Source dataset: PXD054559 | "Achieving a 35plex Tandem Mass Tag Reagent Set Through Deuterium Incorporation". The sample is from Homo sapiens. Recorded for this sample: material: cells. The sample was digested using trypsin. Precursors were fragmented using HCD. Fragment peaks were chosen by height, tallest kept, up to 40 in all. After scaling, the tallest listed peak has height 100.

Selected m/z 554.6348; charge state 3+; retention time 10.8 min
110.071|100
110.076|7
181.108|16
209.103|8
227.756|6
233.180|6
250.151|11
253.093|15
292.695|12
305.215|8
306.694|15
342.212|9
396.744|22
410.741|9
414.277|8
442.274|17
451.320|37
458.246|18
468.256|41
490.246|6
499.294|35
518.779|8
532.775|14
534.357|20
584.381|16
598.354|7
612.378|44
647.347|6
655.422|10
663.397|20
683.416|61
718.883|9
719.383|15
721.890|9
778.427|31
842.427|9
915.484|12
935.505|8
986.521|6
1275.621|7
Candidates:
1) (+304.21)-HGLAHDEM(+15.99)K(+304.21)	0.99
Mods: a TMTpro tag on the N-terminus, oxidation on M8 and a TMTpro tag on K9; Molecular formula: C59[13C]14H118N16[15N]4O21S; Calculated mass: 1660.8852 Da; Precursor error: -1.6 ppm; Matched intensity: 85%; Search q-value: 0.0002; Source protein: Thyroid hormone receptor-associated protein 3 (THRAP3, Q9Y2W1); Position in protein: 689-697; Precursor neutral mass: 1660.883 Da; Order taken from the database: none
What each peak is:
110.071|100 = H immonium
110.076|7 = unknown
181.108|16 = internal AH-CO
209.103|8 = internal AH
227.756|6 = unknown
233.180|6 = unknown
250.151|11 = b2²⁺
253.093|15 = internal HD
292.695|12 = unknown
305.215|8 = whole tag
306.694|15 = b3²⁺
342.212|9 = b4²⁺
396.744|22 = unknown
410.741|9 = b5²⁺
414.277|8 = a1
442.274|17 = b1
451.320|37 = y1
458.246|18 = y5-CH4SO²⁺
468.256|41 = b6²⁺
490.246|6 = y5²⁺
499.294|35 = b2
518.779|8 = unknown
532.775|14 = b7²⁺
534.357|20 = y2-CH4SO
584.381|16 = a3
598.354|7 = y2
612.378|44 = b3
647.347|6 = unknown
655.422|10 = a4
663.397|20 = y3-CH4SO
683.416|61 = b4
718.883|9 = unknown
719.383|15 = unknown
721.890|9 = unknown
778.427|31 = y4-CH4SO
842.427|9 = y4
915.484|12 = y5-CH4SO
935.505|8 = b6
986.521|6 = y6-CH4SO
1275.621|7 = unknown